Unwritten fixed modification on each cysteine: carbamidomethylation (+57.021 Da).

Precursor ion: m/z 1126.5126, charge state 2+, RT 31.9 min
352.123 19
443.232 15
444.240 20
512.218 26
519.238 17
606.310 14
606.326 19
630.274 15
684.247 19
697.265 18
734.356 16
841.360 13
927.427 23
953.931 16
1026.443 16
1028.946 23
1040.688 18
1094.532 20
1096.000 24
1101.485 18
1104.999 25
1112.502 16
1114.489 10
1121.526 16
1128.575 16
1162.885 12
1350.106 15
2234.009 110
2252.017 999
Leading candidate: LSM(ox)NGQAQGDLSNWQYGPNR
How sure: 90%
PTMs: oxidation on M3
Chemical formula: C94H142N30O33S
Calculated mass: 2251.0076 Da
Error: +1.3 ppm
Bond coverage: 5 of 19
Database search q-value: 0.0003
Protein's organism: Caulobacter vibrioides
Precursor neutral mass: 2251.011 Da
Residues the ladder does not order: L1-S2, M3-L11, S12-W14, G17-R20
Annotation:
p+	2252.017
y18++	1026.443
y6+	734.356
y9+	1121.526
y4+	443.232
y5+	606.310
b11-NH3+	1114.489

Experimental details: Material from Caulobacter vibrioides NA1000 was analysed. Digestion was done with trypsin. MS/MS acquired on timsTOF Pro.